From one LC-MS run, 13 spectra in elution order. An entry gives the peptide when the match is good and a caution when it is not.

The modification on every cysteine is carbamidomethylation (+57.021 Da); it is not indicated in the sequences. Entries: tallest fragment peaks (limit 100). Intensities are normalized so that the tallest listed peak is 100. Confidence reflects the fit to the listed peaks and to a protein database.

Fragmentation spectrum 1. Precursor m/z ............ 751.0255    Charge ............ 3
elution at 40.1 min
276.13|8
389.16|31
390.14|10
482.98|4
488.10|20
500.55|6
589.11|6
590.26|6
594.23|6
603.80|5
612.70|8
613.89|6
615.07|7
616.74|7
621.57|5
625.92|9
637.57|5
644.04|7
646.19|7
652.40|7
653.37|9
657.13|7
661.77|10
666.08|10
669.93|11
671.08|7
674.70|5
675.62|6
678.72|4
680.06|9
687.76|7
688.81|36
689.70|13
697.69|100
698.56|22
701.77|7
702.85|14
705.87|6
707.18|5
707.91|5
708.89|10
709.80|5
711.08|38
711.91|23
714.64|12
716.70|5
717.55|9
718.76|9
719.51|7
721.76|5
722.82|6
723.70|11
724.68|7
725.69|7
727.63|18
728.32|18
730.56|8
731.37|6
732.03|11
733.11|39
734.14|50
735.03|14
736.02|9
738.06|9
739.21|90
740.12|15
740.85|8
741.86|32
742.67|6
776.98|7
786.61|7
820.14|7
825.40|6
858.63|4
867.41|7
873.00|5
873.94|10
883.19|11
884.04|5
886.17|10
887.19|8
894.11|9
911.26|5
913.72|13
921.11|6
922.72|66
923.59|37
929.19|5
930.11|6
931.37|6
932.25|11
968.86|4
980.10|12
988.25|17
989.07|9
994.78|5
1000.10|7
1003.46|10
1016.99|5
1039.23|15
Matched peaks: 276.13 y2; 389.16 y3; 390.14 y3 13C; 661.77 y13²⁺; 666.08 b14²⁺; 711.08 y14²⁺; 932.25 b19²⁺; 1039.23 b21²⁺
Top candidate: QVANSTNDVAGDGTTCATVLTR
Estimated confidence: 99%
Chemical formula: C89H151N29O37S

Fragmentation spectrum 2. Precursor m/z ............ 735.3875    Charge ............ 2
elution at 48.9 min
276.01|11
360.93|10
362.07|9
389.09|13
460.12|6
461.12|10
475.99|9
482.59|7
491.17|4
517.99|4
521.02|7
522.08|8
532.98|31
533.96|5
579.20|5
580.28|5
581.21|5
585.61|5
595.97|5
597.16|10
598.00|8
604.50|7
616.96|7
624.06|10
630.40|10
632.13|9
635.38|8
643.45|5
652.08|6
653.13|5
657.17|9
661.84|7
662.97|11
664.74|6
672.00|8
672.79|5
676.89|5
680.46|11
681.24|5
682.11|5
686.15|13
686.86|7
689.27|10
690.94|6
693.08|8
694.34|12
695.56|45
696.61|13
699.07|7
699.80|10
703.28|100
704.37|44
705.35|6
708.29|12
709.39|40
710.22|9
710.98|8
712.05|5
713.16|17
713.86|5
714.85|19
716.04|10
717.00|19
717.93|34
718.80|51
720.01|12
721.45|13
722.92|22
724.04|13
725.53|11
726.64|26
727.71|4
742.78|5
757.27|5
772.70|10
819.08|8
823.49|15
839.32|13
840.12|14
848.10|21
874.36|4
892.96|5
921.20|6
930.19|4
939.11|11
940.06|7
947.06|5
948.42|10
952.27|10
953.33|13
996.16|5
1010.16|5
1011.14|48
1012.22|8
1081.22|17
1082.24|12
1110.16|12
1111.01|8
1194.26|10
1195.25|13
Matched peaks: 276.01 b2 or y2; 389.09 b3 or y3; 460.12 y4; 517.99 b4; 579.20 y5-H2O; 597.16 y5; 661.84 y11²⁺; 839.32 y7
Top candidate: M(ox)QLEIELHALEK
Estimated confidence: 75%
Other possibilities: M(ox)QLEIEIHALEK, probability 10%

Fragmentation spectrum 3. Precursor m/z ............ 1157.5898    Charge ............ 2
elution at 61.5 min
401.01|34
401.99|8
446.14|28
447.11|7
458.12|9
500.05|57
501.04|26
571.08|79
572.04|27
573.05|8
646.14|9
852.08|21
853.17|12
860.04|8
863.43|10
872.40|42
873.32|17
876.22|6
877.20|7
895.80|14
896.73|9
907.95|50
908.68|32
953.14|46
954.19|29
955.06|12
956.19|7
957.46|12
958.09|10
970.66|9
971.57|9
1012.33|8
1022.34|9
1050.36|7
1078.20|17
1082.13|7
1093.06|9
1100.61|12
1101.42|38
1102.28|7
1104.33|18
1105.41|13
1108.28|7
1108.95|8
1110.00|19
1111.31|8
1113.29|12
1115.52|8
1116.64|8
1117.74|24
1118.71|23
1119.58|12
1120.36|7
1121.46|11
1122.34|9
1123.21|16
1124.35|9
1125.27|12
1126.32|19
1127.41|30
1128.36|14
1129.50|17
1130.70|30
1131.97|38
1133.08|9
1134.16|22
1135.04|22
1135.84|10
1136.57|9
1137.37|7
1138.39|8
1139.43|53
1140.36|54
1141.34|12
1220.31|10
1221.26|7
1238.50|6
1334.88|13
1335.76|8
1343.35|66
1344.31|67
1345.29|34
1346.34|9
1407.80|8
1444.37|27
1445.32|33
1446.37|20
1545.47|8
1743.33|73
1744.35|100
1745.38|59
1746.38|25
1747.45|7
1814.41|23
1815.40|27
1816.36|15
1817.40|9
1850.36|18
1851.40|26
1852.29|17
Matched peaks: 401.01 b4; 401.99 b4 13C; 446.14 y4; 447.11 y4 13C; 500.05 b5; 501.04 b5 13C; 571.08 b6; 572.04 b6 13C; 646.14 y6; 872.40 y16²⁺; 876.22 y8; 907.95 y17²⁺; 957.46 y18²⁺; 1050.36 b11-H2O; 1101.42 y21²⁺; 1343.35 y12; 1444.37 y13; 1545.47 y14
Top candidate: (ac)-ASAEVAPTTTPLQETETVEVAK
Estimated confidence: 99%
Chemical formula: C99H164N24O39

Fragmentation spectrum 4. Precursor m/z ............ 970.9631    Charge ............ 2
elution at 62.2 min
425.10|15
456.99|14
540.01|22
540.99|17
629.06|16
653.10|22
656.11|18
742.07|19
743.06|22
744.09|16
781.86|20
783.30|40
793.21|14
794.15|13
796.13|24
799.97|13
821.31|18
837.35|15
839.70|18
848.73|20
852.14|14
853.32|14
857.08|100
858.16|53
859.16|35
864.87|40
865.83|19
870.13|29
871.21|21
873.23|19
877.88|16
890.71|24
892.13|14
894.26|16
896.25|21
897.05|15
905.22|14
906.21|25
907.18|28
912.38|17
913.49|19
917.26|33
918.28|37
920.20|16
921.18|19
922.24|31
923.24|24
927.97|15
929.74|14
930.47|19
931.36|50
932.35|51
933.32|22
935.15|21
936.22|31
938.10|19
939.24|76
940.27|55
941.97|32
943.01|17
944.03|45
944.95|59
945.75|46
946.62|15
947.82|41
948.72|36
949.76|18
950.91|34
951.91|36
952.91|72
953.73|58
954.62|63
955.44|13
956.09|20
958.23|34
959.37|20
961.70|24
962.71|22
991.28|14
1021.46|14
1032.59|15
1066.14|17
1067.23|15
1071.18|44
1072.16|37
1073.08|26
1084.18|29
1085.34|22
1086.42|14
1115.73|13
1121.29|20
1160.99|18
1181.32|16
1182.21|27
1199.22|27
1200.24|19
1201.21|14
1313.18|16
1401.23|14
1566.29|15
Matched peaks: 425.10 y3; 743.06 y13²⁺; 857.08 y7; 858.16 y7 13C; 864.87 y15²⁺
Top candidate: VLEDGDLQTLGM(ox)LDYDK
Estimated confidence: 99%
Chemical formula: C83H133N19O32S

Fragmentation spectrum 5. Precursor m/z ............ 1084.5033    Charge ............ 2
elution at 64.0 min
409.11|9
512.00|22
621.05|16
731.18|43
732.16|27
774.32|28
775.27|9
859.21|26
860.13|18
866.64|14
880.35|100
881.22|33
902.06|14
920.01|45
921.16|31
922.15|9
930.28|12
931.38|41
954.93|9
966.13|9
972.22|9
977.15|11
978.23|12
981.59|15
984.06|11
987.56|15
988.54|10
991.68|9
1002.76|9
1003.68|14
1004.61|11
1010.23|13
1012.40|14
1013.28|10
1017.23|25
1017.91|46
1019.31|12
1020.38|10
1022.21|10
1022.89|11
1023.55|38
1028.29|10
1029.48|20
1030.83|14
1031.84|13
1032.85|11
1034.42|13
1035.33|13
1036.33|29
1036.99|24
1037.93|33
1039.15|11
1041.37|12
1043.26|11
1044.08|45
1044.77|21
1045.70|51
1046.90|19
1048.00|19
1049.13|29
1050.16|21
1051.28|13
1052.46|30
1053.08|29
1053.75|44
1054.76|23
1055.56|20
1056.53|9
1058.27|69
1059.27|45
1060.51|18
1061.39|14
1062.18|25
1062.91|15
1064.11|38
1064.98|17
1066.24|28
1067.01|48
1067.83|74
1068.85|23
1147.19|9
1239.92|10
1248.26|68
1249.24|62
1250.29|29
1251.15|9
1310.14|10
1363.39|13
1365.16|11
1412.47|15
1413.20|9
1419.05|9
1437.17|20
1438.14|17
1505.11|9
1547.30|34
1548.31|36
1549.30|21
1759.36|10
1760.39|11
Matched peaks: 621.05 b6; 731.18 y7; 732.16 y7 13C; 774.32 y14²⁺; 859.21 y8; 860.13 y8 13C; 880.35 y16²⁺; 902.06 b9-H2O; 920.01 b9; 921.16 b9 13C; 1012.40 y18²⁺; 1017.23 b10; 1022.21 y9; 1248.26 y11; 1249.24 y11 13C; 1363.39 y12; 1437.17 b13; 1438.14 b13 13C; 1547.30 y14; 1548.31 y14 13C; 1759.36 y16; 1760.39 y16 13C
Top candidate: SGYTPDPSDPEYQPLAAFGR
Estimated confidence: 99%
Chemical formula: C97H138N24O33

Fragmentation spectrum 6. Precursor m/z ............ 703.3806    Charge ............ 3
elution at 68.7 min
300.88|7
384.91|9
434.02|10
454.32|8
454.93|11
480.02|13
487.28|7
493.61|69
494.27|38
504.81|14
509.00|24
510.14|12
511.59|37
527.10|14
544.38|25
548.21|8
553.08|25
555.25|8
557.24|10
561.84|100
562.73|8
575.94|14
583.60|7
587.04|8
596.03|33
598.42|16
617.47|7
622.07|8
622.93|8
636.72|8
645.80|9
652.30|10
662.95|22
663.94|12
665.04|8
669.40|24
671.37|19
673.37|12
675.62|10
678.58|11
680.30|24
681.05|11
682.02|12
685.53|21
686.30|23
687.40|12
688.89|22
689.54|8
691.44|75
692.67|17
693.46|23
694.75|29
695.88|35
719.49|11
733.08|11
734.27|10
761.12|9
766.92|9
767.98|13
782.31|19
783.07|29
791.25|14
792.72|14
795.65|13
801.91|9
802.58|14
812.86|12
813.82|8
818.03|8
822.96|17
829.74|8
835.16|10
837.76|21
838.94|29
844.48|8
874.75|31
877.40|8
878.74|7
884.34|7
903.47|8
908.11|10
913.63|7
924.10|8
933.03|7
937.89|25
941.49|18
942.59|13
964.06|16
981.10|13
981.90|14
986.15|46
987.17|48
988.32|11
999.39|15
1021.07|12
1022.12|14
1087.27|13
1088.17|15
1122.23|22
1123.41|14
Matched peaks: 434.02 y4; 493.61 y10²⁺; 504.81 y5; 509.00 b5-H2O; 511.59 b10²⁺; 527.10 b5; 561.84 b11²⁺; 575.94 y6; 766.92 b15²⁺; 791.25 y16²⁺ or b8-H2O; 837.76 b17²⁺; 908.11 b9; 937.89 b19²⁺; 986.15 y10; 1087.27 y11; 1122.23 b11; 1123.41 b11 13C
Top candidate: ELVNAPANVLTPEALAAEASK
Estimated confidence: 99%
Chemical formula: C92H154N24O32

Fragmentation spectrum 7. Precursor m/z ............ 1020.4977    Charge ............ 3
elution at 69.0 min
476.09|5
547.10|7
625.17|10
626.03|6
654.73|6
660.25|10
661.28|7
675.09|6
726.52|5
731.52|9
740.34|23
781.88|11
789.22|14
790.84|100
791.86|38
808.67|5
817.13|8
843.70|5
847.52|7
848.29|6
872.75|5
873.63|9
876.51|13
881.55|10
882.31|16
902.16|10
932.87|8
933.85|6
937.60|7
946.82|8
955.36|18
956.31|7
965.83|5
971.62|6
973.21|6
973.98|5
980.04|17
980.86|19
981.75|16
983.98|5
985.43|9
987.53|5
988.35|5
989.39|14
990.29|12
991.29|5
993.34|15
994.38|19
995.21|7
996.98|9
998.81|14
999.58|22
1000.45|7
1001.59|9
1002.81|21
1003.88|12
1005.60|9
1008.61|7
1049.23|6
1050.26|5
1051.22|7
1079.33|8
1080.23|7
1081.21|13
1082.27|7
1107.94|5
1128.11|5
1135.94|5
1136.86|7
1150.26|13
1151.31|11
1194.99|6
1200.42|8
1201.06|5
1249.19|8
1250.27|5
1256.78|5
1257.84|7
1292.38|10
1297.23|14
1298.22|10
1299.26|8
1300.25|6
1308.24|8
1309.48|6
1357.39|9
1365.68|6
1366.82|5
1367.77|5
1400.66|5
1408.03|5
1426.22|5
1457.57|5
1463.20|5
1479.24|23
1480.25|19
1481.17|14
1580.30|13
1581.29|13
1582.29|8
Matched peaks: 476.09 y4; 547.10 y5; 660.25 y6; 740.34 b14²⁺; 789.22 y7; 790.84 y14²⁺; 817.13 b16²⁺; 876.51 y16²⁺; 881.55 b17²⁺; 902.16 y8; 932.87 y17²⁺; 955.36 b18²⁺; 980.86 y18-H2O²⁺; 1005.60 b19²⁺; 1049.23 y9; 1050.26 y9 13C; 1079.33 b20²⁺; 1081.21 b10; 1082.27 b10 13C; 1135.94 b21²⁺; 1150.26 y10; 1151.31 y10 13C; 1200.42 b22²⁺; 1256.78 b23²⁺; 1292.38 b24²⁺; 1297.23 y11; 1298.22 y11 13C; 1308.24 b12; 1357.39 b25²⁺; 1479.24 b14; 1480.25 b14 13C; 1580.30 y14; 1581.29 y14 13C
Top candidate: LM(ox)EGEHTGPINIGNPGEFTM(ox)LELAETVK
Estimated confidence: 98%
Chemical formula: C132H211N33O46S2

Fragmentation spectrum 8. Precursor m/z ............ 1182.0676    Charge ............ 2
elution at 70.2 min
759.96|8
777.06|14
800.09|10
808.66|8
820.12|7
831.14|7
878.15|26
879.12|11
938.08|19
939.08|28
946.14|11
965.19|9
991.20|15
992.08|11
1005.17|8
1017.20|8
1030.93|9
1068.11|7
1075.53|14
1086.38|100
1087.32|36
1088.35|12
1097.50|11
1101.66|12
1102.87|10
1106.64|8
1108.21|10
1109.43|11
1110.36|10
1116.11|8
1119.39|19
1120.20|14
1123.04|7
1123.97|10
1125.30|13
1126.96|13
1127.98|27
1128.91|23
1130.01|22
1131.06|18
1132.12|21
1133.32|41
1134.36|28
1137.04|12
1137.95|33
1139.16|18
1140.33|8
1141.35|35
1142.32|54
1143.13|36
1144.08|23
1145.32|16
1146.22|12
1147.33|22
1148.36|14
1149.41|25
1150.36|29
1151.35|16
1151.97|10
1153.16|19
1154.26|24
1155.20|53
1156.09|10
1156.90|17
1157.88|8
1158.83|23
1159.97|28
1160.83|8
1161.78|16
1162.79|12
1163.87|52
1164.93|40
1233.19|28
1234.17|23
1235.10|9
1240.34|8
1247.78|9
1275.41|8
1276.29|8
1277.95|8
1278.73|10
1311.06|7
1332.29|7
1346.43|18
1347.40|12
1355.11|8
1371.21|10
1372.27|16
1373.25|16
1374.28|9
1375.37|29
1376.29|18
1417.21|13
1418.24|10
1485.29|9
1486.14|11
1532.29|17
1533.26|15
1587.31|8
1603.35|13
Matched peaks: 1119.39 y10; 1120.20 y10 13C
Top candidate: VLAM(ox)EAEADALNQLTSDELEGK
Estimated confidence: 90%
Chemical formula: C98H163N25O40S

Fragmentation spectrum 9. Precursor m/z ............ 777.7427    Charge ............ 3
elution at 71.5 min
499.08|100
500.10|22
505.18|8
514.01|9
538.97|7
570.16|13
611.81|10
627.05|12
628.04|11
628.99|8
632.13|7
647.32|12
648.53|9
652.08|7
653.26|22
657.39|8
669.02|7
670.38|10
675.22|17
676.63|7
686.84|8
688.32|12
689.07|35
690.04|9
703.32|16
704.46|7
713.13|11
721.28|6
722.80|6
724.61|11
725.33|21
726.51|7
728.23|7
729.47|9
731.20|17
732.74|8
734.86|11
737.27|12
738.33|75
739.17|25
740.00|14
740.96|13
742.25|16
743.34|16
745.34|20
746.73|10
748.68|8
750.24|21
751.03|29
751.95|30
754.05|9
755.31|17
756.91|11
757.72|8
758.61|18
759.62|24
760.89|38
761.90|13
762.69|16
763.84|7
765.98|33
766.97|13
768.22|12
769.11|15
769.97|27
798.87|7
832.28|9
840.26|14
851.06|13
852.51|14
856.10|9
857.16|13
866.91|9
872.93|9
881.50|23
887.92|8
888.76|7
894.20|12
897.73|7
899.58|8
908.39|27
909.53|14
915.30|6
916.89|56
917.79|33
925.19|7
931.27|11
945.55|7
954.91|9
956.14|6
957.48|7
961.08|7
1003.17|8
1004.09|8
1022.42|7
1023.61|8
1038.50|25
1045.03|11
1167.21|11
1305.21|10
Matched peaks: 499.08 y4; 500.10 y4 13C; 514.01 y10²⁺; 570.16 y5; 653.26 b11²⁺; 689.07 b12²⁺; 738.33 b13²⁺; 881.50 b16²⁺; 916.89 b17²⁺; 1022.42 b8
Top candidate: FDYILNQQALVAVDNGAPINR
Estimated confidence: 99%
Chemical formula: C104H163N29O32

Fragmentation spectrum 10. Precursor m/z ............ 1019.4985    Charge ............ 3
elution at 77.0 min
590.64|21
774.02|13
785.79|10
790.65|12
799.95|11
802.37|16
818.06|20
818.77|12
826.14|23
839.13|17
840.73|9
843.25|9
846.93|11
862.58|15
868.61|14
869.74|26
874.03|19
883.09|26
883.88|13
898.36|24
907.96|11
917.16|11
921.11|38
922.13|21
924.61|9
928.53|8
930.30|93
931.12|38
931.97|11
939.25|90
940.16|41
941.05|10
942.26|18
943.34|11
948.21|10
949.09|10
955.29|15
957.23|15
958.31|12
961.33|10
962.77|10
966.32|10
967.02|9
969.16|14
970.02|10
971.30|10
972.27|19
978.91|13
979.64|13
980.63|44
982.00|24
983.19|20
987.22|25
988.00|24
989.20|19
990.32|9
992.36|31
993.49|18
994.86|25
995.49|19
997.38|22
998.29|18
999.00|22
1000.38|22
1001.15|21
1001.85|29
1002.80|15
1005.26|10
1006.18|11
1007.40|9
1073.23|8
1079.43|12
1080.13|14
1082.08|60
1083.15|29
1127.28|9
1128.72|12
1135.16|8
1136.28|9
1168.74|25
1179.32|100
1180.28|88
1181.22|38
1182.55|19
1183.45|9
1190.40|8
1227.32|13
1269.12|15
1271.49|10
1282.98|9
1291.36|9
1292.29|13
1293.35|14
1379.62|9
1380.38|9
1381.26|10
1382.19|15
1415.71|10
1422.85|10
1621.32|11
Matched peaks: 818.06 y15²⁺; 898.36 y7; 939.25 b17²⁺; 949.09 y17²⁺; 1006.18 y18²⁺; 1080.13 b20²⁺; 1379.62 y12
Top candidate: AVYHM(ox)PTTENDM(ox)PSASIPLALQSLFYK
Estimated confidence: 90%
Chemical formula: C137H210N32O43S2

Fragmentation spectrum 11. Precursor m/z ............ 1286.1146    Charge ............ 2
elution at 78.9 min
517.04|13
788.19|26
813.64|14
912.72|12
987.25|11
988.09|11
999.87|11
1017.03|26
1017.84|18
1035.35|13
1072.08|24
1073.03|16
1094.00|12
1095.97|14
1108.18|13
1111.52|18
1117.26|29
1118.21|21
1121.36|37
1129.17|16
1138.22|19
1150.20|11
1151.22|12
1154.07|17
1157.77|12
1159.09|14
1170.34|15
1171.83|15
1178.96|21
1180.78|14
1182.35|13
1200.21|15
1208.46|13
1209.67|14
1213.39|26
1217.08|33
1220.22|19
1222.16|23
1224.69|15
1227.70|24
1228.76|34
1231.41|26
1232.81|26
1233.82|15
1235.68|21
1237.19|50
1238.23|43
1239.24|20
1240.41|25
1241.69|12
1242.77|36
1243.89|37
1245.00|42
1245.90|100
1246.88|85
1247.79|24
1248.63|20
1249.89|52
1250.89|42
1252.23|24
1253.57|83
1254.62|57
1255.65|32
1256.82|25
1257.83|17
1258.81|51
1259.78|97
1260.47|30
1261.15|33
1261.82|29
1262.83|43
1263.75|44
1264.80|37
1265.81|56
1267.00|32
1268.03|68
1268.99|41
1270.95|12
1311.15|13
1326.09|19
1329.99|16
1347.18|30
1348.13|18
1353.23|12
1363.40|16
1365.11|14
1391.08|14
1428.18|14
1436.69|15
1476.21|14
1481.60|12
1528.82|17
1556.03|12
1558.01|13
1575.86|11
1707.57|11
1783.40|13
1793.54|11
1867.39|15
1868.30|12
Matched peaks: 1072.08 y20²⁺; 1224.69 b11; 1228.76 y23²⁺; 1436.69 b13-H2O
Top candidate: DTLVM(ox)GADNYQTESEIASLLAEGK
Estimated confidence: 90%
Chemical formula: C108H175N27O43S

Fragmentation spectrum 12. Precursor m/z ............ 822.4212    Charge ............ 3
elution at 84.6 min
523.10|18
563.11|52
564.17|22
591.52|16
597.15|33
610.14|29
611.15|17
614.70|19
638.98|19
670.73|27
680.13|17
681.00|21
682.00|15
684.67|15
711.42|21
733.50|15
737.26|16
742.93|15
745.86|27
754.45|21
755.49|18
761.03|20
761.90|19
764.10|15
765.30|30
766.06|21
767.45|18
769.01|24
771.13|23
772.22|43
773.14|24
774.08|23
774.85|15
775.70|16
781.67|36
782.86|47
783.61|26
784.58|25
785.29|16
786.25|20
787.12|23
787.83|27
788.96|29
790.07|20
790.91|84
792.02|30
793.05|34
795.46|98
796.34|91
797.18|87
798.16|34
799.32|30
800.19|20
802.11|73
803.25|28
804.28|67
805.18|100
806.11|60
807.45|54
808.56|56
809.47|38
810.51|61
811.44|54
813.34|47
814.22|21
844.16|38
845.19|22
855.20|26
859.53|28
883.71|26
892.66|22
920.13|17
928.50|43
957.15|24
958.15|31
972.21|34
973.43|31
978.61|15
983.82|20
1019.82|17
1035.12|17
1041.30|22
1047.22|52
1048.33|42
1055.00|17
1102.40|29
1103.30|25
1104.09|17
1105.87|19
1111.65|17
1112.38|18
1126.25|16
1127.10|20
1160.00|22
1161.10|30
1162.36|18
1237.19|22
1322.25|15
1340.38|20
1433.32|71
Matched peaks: 523.10 y4; 563.11 y10²⁺; 610.14 y5; 670.73 b11²⁺; 810.51 y14²⁺; 928.50 b16²⁺; 972.21 b17²⁺; 1112.38 y19²⁺
Top candidate: EILDM(ox)LDHPFLPALYASFQTK
Estimated confidence: 95%
Chemical formula: C115H173N25O33S

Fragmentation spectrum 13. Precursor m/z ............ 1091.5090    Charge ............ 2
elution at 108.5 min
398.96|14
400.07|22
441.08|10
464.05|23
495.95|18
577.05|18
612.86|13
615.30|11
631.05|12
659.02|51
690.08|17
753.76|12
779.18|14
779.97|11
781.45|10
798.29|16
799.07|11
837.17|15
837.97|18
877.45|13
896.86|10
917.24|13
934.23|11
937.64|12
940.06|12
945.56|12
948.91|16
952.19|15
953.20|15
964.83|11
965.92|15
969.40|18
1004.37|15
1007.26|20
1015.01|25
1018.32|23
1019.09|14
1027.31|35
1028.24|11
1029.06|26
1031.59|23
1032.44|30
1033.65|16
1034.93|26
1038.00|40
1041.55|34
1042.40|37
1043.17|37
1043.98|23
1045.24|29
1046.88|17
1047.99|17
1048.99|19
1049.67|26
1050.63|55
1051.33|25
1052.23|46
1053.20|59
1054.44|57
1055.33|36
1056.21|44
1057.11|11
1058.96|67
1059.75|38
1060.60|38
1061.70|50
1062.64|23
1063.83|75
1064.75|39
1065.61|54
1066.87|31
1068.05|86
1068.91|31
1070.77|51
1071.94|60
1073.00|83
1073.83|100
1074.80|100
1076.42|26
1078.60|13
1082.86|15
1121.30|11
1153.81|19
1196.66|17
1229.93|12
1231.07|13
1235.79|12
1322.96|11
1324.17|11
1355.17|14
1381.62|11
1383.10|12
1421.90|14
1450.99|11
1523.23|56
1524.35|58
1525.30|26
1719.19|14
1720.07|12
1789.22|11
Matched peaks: 398.96 b4; 464.05 y4; 495.95 b5; 659.02 b6; 1196.66 y10
Top candidate: (pyro)-QDDGPYPTELMDFLIAM(ox)VK
Estimated confidence: 90%
Chemical formula: C98H148N20O32S2

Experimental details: The sample was digested using trypsin. Fragmentation was done with CID. Fragment masses are of low resolution, good to about 0.5 m/z.